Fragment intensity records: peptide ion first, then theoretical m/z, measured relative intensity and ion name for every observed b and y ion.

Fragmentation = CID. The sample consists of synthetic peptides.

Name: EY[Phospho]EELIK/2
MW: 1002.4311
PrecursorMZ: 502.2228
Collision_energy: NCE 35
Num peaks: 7
147.113 24 y1
260.197 96 y2
373.281 100 y3
631.165 26 b4
744.249 5 b5
857.333 13 b6
874.396 4 y6

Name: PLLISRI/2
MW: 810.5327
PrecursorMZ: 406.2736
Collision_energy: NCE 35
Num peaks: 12
132.102 1 y1
211.144 42 b2
288.203 2 y2
324.228 23 b3
340.726 12 b6++
357.747 2 y6++
375.235 18 y3
437.312 5 b4
488.319 36 y4
601.403 100 y5
680.445 2 b6
714.487 10 y6

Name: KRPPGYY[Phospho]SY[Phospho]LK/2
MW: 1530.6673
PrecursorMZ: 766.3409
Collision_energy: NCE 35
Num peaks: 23
260.197 3 y2
268.669 14 b5++
285.203 35 b2
479.309 2 b4
503.227 3 y3
515.231 4 b8++
536.330 4 b5
590.259 6 y4
624.243 3 y9++
636.746 9 b9++
693.288 25 b10++
699.394 8 b6
702.293 50 y10++
833.288 5 y5
942.423 5 b7
996.352 3 y6
1029.455 2 b8
1053.373 16 y7
1150.426 14 y8
1247.479 100 y9
1272.485 3 b9
1385.569 15 b10
1403.580 3 y10